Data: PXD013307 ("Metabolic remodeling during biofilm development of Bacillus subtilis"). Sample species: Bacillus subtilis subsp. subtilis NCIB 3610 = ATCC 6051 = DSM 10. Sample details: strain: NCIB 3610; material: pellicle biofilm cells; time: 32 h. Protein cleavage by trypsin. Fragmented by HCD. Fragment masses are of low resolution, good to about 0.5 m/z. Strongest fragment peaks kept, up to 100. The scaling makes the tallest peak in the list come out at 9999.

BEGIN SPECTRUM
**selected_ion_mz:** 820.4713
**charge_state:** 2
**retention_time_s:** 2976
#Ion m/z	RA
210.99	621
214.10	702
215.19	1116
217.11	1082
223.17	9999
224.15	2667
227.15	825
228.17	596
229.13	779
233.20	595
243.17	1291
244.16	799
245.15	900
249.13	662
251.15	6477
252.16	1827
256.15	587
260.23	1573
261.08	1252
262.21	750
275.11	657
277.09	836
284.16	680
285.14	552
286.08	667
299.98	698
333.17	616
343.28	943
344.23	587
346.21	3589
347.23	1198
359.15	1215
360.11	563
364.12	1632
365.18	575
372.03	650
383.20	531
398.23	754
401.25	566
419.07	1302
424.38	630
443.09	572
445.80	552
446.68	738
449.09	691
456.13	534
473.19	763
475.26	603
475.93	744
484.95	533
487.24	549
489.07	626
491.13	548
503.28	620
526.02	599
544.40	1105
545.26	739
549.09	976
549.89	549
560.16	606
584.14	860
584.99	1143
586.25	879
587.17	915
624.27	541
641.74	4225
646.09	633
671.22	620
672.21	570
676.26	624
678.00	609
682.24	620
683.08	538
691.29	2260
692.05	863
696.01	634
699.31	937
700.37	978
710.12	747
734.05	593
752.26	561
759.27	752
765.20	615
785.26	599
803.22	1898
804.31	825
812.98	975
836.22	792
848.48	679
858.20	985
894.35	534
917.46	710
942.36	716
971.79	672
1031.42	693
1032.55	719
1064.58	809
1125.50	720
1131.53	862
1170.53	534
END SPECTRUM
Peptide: HILTSFHLFANVIK, near certain
PTMs: none | Formula: C79H122N20O18 | Precursor mass error: +2.1 ppm | Explained intensity: 36% | Protein match: Uncharacterized protein YjoA (yjoA, O34334) | Residues: 47-60 | Species: Bacillus subtilis | Order taken from the database: H1-I2, T4-F6, H7-L8, I13-K14
Peak annotations: a2 = 223.17 | b2-18 = 233.20 | y2-17 = 243.17 | b2 = 251.15 | y2 = 260.23 | b3-18 = 346.21 | y3 = 359.15 | b3 = 364.12 | b3 isotope = 365.18 | y4 = 473.19 | y5 = 544.40 | b11^2 = 641.74 | a6 = 671.22 | y6 = 691.29 | b6 = 699.31